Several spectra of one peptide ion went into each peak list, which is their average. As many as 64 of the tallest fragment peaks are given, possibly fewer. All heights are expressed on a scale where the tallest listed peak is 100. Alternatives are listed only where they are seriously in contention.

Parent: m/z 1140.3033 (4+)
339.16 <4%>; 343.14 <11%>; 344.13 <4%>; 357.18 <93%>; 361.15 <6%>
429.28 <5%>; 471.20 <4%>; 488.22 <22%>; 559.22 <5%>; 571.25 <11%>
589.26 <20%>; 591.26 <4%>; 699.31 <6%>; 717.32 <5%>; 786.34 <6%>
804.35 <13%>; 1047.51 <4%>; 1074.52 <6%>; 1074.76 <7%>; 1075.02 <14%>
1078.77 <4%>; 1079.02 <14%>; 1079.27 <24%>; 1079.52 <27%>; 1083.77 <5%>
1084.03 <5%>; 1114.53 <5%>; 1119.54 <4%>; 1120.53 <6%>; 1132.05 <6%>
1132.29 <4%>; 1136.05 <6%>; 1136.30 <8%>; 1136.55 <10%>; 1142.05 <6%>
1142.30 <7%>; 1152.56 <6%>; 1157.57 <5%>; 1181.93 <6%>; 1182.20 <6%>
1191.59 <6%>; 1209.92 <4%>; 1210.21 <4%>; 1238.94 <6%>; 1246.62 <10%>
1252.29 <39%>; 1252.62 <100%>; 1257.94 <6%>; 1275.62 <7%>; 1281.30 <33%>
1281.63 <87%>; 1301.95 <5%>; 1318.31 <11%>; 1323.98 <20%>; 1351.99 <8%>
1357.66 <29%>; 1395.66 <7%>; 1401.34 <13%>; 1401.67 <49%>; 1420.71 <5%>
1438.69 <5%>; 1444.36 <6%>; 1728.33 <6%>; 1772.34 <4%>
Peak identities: 1252.62 [y34(3+) M+1], 357.18 [b3], 1281.63 [y35(3+) M+1], 1401.67 [y38(3+) M+1], 1252.29 [y34(3+)], 1281.30 [y35(3+)], 1357.66 [y37(3+)], 488.22 [b4], 589.26 [b5], 1323.98 [y36(3+)], 1401.34 [y38(3+)], 804.35 [b7], 571.25 [b5-H2O], 343.14 [internal-QMT-H2O], 1136.55 [b22-NH3(2+)], 1136.30 [precursor-NH3(4+) M+1], 361.15 [internal-QMT], 1136.05 [precursor-NH3(4+)], 699.31 [b6-H2O], 786.34 [b7-H2O], 717.32 [b6], 429.28 [y4], 1420.71 [y24(2+)], 339.16 [b3-H2O], 1119.54 [y30(3+)]
Possible identities: {"DIQMTQSPSTLSASVGDRVTITC(cam)SASSRVGYMHWYQQKPGK": "tentative, 60%"}

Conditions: Fragmentation used: HCD.